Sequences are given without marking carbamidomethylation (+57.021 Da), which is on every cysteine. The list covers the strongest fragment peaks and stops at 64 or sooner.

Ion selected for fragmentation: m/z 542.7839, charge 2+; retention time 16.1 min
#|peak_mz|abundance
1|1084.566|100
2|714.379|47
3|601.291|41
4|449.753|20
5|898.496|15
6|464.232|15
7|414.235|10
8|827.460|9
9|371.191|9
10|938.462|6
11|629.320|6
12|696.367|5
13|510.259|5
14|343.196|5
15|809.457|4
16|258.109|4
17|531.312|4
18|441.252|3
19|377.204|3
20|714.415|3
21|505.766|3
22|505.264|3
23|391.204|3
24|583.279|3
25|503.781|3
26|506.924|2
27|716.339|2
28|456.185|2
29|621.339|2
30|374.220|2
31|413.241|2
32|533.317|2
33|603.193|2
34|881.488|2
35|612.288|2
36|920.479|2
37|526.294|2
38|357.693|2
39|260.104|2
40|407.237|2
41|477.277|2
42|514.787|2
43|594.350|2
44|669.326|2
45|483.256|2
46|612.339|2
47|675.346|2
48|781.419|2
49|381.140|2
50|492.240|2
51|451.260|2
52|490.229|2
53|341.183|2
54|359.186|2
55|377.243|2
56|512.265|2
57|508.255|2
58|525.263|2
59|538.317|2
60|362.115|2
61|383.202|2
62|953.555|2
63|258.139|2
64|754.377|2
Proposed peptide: GEAILHSTEK (confident, 99%)
Modified residues: none
Formula: C46H77N13O17
Theoretical neutral mass: 1083.5560 Da
Precursor error: -2.6 ppm
Share of listed intensity explained: 76%
Backbone bonds with an ion: 7 of 9
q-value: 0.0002
Observed mass: 1083.553 Da
Order not shown by the fragments: G1-E2, T8-E9
What each peak is: parent = 1084.57; y6 = 714.38; y5 = 601.29; y8(2+) = 449.75; y8 = 898.50; y4 = 464.23; y7(2+) = 414.24; y7 = 827.46; b4 = 371.19; b9 = 938.46; y6-H2O = 696.37; a4 = 343.20; y7-H2O = 809.46; b3 = 258.11; y3 = 377.20; y9-NH3(2+) = 505.77; y9-H2O(2+) = 505.26; y5-H2O = 583.28; b6 = 621.34; y8-NH3 = 881.49; y6(2+) = 357.69; y3-H2O = 359.19

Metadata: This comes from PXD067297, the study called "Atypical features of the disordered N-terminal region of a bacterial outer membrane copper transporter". organism=Caulobacter vibrioides NA1000. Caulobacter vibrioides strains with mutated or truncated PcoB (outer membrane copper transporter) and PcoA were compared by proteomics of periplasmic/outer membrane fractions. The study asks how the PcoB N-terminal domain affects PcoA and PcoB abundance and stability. Recorded for this sample: strain: NA1000; medium: PYE. Cleavage enzyme: trypsin. Spectrometer: timsTOF Pro.